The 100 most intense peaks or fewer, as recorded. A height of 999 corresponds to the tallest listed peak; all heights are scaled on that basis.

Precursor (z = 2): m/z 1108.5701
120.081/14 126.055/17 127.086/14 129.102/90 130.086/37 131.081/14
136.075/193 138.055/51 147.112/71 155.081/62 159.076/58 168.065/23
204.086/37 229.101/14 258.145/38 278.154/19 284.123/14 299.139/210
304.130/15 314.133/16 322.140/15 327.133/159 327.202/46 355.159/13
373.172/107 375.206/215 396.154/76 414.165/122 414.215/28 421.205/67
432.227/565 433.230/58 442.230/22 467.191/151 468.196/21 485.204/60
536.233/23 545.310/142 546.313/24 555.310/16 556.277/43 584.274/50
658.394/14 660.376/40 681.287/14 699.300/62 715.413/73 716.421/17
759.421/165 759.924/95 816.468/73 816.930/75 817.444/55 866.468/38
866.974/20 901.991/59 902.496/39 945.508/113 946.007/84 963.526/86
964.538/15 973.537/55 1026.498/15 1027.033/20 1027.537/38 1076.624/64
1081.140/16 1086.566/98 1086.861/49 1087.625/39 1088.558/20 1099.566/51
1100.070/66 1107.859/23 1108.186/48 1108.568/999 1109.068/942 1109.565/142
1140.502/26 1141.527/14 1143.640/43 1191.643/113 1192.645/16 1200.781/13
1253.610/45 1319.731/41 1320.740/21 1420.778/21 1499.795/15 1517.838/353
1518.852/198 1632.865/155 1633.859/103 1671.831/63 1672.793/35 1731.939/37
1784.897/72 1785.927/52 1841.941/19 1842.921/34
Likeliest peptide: YYSAVDPTKDIFTGLIGPMK (prob. 99%)
Mods: none
Formula: C103H158N22O30S
Bonds covered: 19 of 19
Observed mass: 2215.126 Da
Residues whose order the peaks leave open: none
Matched peaks:
immonium F	120.081
internal GP-28	127.086
y1-18	129.102
y1-17	130.086
internal SA-28	131.081
immonium Y	136.075
y1	147.112
internal GP	155.081
internal SA	159.076
internal PM	229.101
internal SAV	258.145
y2	278.154
a2	299.139
internal YSA-18	304.130
internal DPT	314.133
internal YSA	322.140
b2	327.133
internal PTK	327.202
internal SAVD	373.172
y3	375.206
b3-18	396.154
b3	414.165
y4-18	414.215
internal YSAV	421.205
y4	432.227
y4 iso1	433.230
internal DPTK	442.230
b4-18	467.191
b4-18 iso1	468.196
b4	485.204
y5	545.310
y5 iso1	546.313
internal PTKDI	555.310
a5	556.277
b5	584.274
y6	658.394
y12^2+	660.376
b6-18	681.287
b6	699.300
y7	715.413
y7 iso1	716.421
y14^2+	759.421
y14^2+ iso1	759.924
y8	816.468
y15^2+	816.930
y16^2+	866.468
y16^2+ iso1	866.974
y17^2+	901.991
y17^2+ iso1	902.496
y18^2+	945.508
y18^2+ iso1	946.007
y9	963.526
y9 iso1	964.538
b19-18^2+	1026.498
y19^2+	1027.033
y19^2+ iso1	1027.537
y10	1076.624
parent-18^2+	1099.566
parent-18^2+ iso1	1100.070
parent^2+	1108.568
parent^2+ iso1	1109.068
parent^2+ iso2	1109.565
b10	1140.502
y11	1191.643
y11 iso1	1192.645
b11	1253.610
y12	1319.731
y12 iso1	1320.740
y13	1420.778
y14	1517.838
y14 iso1	1518.852
y15	1632.865
y15 iso1	1633.859
b15	1671.831
y16	1731.939
b16	1784.897
y17-17	1785.927
b17	1841.941

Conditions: The sample comes from Homo sapiens. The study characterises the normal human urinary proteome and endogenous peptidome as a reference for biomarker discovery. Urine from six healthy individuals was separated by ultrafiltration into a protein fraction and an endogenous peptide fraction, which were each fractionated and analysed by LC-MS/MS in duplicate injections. Precursor fragmentation: HCD.